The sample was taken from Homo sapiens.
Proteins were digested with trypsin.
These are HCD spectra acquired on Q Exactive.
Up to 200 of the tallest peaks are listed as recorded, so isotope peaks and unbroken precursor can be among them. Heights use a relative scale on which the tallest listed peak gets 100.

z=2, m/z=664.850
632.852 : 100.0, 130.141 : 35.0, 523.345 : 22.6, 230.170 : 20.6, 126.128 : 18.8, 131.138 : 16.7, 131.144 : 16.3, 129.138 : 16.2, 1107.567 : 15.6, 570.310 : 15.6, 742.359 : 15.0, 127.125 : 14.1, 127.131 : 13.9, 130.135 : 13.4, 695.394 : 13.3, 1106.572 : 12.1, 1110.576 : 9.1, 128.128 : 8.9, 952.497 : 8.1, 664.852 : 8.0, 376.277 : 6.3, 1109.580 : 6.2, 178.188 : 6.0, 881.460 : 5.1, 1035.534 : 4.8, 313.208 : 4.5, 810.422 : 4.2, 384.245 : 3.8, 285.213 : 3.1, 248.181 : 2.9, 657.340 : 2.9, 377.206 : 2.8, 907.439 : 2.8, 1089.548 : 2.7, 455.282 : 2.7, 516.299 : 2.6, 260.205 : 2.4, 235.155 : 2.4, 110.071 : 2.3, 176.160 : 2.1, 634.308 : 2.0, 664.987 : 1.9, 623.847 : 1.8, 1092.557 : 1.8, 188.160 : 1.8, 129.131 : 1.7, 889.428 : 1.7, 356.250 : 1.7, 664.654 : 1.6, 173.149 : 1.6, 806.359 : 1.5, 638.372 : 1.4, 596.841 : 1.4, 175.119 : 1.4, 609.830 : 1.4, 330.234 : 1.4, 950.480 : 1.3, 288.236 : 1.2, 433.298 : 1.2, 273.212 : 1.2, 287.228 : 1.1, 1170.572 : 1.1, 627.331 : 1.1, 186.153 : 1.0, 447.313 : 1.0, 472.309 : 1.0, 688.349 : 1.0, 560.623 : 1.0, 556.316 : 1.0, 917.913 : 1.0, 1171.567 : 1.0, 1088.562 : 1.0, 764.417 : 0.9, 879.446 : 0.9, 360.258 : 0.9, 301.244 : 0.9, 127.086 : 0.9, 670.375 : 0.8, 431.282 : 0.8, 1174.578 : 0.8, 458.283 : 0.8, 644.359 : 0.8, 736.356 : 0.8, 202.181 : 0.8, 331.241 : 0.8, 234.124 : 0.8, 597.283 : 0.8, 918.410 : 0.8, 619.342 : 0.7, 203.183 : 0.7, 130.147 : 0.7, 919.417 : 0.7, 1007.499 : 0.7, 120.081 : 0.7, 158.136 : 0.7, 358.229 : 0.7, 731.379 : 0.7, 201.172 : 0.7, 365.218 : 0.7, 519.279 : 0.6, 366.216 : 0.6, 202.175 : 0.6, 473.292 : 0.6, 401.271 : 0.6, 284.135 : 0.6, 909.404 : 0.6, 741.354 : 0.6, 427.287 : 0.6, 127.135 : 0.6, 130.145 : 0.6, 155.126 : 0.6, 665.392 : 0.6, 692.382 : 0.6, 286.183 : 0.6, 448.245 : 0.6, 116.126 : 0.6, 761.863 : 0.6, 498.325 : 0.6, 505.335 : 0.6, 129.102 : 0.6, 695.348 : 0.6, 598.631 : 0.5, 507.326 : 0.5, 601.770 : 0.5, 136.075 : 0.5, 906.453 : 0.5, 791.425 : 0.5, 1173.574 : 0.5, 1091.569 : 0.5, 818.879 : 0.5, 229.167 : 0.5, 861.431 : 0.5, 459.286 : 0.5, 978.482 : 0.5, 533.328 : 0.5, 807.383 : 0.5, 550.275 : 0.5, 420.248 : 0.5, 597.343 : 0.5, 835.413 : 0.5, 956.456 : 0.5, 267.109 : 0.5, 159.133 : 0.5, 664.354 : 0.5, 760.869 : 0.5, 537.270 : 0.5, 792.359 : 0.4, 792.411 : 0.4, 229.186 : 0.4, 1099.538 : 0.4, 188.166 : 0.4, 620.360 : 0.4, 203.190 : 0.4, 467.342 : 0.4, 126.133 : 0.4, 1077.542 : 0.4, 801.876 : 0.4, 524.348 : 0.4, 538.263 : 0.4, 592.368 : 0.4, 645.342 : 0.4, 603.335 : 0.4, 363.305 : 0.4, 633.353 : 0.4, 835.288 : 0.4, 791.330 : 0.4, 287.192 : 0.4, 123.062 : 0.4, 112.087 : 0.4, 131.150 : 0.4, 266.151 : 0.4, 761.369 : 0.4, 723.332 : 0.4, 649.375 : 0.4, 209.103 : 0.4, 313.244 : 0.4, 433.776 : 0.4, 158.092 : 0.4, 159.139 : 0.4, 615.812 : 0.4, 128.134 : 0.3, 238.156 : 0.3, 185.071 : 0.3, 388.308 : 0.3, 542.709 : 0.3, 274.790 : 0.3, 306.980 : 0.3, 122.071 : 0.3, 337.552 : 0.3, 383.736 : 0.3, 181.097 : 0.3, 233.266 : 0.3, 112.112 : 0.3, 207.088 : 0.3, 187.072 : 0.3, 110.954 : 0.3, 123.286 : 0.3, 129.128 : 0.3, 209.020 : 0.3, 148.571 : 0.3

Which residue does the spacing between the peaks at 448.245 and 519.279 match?
A gap of 71.034 fits alanine (A), residue mass 71.037.

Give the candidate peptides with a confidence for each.
* [+229.1629]-M[+15.9949]AADGDFK[+229.1629] (confidence 99%)

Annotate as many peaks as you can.
mz,ion
376.277,y1
523.345,y2
638.372,y3
695.394,y4
810.422,y5
881.460,y6
952.497,y7
377.206,b1
448.245,b2
519.279,b3
634.308,b4
806.359,b6
505.335,y2-H2O
620.360,y3-H2O
792.411,y5-H2O
384.245,b2-CH4SO
455.282,b3-CH4SO
570.310,b4-CH4SO
627.331,b5-CH4SO
742.359,b6-CH4SO
889.428,b7-CH4SO
420.248,a2
632.852,parent-CH4SO++
664.852,parent++
120.081,F immonium
230.170,cleaved tag
126.128,reporter ion
126.133,reporter ion
127.125,reporter ion
127.131,reporter ion
127.135,reporter ion
128.128,reporter ion
128.134,reporter ion
129.128,reporter ion
129.131,reporter ion
129.138,reporter ion
130.135,reporter ion
130.141,reporter ion
130.145,reporter ion
130.147,reporter ion
131.138,reporter ion
131.144,reporter ion
131.150,reporter ion
524.348,y2 M+1
633.353,parent-CH4SO++ M+1

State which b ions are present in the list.
b1, b2, b3, b4 and b6.

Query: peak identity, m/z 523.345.
The peak at m/z 523.345 belongs to y2, i.e. the last 2 residues (FK), charge 1+.

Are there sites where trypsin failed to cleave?
No, none.